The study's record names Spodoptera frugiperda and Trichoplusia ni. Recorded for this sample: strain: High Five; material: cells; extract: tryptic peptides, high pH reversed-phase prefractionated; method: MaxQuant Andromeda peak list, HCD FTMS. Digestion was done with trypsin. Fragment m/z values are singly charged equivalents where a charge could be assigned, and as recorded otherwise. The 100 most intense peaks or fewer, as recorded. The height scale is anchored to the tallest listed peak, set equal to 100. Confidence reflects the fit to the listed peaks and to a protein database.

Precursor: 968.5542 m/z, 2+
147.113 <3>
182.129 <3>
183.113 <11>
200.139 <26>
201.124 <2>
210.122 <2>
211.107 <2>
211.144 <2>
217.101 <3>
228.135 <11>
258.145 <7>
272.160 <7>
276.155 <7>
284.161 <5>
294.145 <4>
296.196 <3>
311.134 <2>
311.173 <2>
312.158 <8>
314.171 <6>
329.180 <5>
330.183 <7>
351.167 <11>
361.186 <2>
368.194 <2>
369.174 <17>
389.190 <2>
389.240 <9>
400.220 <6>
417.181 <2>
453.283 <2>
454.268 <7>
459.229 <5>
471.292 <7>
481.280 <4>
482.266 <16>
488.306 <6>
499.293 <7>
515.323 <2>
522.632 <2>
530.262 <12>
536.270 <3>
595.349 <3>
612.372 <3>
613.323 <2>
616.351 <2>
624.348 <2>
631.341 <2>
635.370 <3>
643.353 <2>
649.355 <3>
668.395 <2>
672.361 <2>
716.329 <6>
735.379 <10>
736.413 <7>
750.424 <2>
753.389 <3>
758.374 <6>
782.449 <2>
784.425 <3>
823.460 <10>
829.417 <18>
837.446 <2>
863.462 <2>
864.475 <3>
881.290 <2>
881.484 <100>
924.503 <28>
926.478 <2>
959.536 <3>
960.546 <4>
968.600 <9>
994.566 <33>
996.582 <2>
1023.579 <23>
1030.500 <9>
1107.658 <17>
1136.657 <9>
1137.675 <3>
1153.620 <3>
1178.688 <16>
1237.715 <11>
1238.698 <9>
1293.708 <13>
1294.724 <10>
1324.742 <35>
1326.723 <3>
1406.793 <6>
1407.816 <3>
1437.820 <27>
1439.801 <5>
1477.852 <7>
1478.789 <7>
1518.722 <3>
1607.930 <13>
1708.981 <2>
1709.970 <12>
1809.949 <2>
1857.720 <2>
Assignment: QVTGLLSTLVTSTFVIEK
Posterior probability: 0.99
Mods: none; Calculated mass: 1935.0928 Da; Mass error: +0.5 ppm; Share of listed intensity explained: 43%; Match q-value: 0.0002; Order taken from the database: Q1-V2, G4-L5
Annotation:
* 147.113 = y1
* 183.113 = VT-H2O internal
* 200.139 = a2
* 201.124 = VT internal
* 210.122 = b2-H2O
* 211.107 = b2-NH3
* 228.135 = b2
* 258.145 = y2-H2O
* 272.160 = TGL internal
* 276.155 = y2
* 311.173 = b3-H2O
* 312.158 = b3-NH3
* 329.180 = b3
* 368.194 = b4-H2O
* 369.174 = b4-NH3
* 389.240 = y3
* 471.292 = a5
* 481.280 = b5-H2O
* 482.266 = b5-NH3
* 488.306 = y4
* 499.293 = b5
* 595.349 = b6-NH3
* 612.372 = b6
* 635.370 = y5
* 736.413 = y6
* 782.449 = b8-H2O
* 823.460 = y7
* 924.503 = y8
* 959.536 = precursor-H2O^2+
* 1023.579 = y9
* 1136.657 = y10
* 1237.715 = y11
* 1324.742 = y12
* 1437.820 = y13
* 1607.930 = y15
* 1708.981 = y16